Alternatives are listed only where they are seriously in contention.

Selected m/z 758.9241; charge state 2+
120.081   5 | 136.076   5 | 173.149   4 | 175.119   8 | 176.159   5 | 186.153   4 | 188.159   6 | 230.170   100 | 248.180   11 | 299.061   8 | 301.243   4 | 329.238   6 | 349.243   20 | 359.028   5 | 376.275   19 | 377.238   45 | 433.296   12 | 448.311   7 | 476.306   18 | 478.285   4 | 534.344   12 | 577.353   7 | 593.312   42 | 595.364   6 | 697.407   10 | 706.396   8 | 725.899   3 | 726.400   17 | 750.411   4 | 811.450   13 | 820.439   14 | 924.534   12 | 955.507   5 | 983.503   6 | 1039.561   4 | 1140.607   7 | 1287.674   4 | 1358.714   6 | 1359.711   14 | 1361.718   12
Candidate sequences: {"(tmt)-FTDINYTGK(tmt)": "99%"}
Theoretical neutral mass: 1515.8339 Da; Precursor mass error: -0.2 ppm; Intensity explained: 69%; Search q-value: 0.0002
Peaks accounted for: whole tag (230.170), b(1) (377.238), b(3) (593.312), a(1) (349.243), y(1) (376.275), b(5) (820.439), y(5) (811.450), y(3) (534.344), y(2) (433.296), y(6) (924.534), y(4) (697.407), b(4) (706.396), y(8) (1140.607), b(6) (983.503), immonium Y (136.076), immonium F (120.081), a(6) (955.507), b(2) (478.285), parent-NH3++ (750.411), y(7) (1039.561)

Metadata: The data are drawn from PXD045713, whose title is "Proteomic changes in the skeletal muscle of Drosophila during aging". The analysed material came from Drosophila melanogaster. Recorded for this sample: run type: fraction series; strain: w1118; material: thorax (skeletal muscle), male; mixed conditions: age 1 week and 8 weeks; fraction: 2. Peptides were generated by digestion with trypsin. The instrument was Orbitrap Fusion, and the fragmentation method was HCD.